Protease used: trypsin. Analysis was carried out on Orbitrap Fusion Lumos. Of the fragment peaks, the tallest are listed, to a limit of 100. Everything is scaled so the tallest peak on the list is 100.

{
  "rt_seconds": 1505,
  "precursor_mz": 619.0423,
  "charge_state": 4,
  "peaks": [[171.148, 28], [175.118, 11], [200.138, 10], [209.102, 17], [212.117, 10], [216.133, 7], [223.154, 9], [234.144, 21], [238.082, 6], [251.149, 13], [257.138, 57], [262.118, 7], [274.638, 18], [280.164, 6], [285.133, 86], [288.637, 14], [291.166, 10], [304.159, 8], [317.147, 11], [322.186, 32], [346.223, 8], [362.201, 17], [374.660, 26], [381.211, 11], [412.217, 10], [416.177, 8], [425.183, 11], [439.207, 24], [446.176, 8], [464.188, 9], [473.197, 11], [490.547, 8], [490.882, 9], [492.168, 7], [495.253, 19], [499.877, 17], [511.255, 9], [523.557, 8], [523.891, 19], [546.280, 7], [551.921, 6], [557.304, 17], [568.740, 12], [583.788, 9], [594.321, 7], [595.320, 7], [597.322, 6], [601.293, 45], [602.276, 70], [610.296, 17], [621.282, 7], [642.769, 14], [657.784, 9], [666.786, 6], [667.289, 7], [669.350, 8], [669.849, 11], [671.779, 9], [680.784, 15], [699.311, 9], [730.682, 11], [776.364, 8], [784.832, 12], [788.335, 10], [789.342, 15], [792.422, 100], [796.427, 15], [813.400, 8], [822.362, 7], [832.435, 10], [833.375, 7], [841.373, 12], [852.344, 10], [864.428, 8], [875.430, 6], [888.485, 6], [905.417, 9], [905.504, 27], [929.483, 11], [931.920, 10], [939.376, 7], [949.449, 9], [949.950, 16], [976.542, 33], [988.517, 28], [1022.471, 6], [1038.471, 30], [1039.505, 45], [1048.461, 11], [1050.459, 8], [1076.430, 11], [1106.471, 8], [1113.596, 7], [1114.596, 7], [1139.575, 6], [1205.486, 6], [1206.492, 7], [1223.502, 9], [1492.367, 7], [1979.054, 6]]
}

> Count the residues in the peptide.
It contains 23 residues.

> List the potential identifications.
- HFPGHGDTATDSHHALPTVNFSK, 99%

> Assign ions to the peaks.
792.422  y7
285.133  b2
257.138  a2
976.542  y9
322.186  int. HAL
1038.471  b20-NH3^2
905.504  y8
374.660  b7^2
439.207  b4
234.144  y2
495.253  y4
557.304  y10^2
209.102  int. HA
499.877  b14^3
949.950  y18^2 iso1
680.784  b13^2
288.637  b5^2
568.740  b11^2
784.832  b15^2
841.373  b16^2
425.183  b8^2
381.211  y3
317.147  b6^2
669.849  y12^2 iso1
412.217  int. PTVN
464.188  int. PGHGD
671.779  b13-H2O^2
949.449  y18^2
1223.502  b12
416.177  b8-H2O^2
669.350  y12^2
523.557  b15^3
1206.492  b12-H2O iso1
262.118  int. NF
1114.596  y10 iso1
594.321  y5
1113.596  y10
216.133  y2-H2O
888.485  y8-NH3
1205.486  b12-H2O

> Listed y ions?
y2, y3, y4, y5, y7, y8, y9, y10, y12 and y18.

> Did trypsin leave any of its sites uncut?
Missed cleavages: none.

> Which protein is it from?
beta-N-acetylhexosaminidase (Fjoh_4819, A5FAE4), residues 239 to 261.

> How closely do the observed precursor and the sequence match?
Calculated m/z 619.0465 implies an error of -6.9 ppm.